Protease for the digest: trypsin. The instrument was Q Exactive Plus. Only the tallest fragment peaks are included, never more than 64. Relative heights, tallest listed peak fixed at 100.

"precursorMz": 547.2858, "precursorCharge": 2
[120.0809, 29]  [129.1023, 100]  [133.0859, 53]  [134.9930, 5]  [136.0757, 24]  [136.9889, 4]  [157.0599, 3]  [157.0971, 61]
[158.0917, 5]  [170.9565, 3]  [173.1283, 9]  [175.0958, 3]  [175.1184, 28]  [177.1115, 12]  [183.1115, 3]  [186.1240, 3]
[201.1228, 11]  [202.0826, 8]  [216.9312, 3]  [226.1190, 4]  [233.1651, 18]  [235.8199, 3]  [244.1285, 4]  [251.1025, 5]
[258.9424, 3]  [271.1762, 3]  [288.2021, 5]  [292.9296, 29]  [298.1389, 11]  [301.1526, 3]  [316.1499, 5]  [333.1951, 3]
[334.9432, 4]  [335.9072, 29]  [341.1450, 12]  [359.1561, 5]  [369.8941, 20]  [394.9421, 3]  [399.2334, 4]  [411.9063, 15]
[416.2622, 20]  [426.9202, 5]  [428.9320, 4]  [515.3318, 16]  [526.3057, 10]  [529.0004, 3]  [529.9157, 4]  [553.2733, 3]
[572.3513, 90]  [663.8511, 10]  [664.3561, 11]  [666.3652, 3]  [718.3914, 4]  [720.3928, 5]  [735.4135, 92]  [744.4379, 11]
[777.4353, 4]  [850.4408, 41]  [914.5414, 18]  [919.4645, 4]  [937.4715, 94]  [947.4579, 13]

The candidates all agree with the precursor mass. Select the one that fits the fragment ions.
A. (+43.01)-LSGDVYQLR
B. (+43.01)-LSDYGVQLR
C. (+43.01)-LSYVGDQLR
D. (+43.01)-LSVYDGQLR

Candidate B. Count of matched b and y ions: 9 for A, 11 for B, 8 for C and 8 for D.

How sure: 90%
Peak assignments: a1 = 129.10, y8 = 937.47, y6 = 735.41, y5 = 572.35, b1 = 157.10, y7 = 850.44, y1 = 175.12, Y immonium = 136.08, y3 = 416.26, y4 = 515.33, b3-H2O = 341.15, b3 = 359.16, y2 = 288.20, y1-NH3 = 158.09, y3-NH3 = 399.23, b2-H2O = 226.12, b2 = 244.13, y6-NH3 = 718.39, y2-NH3 = 271.18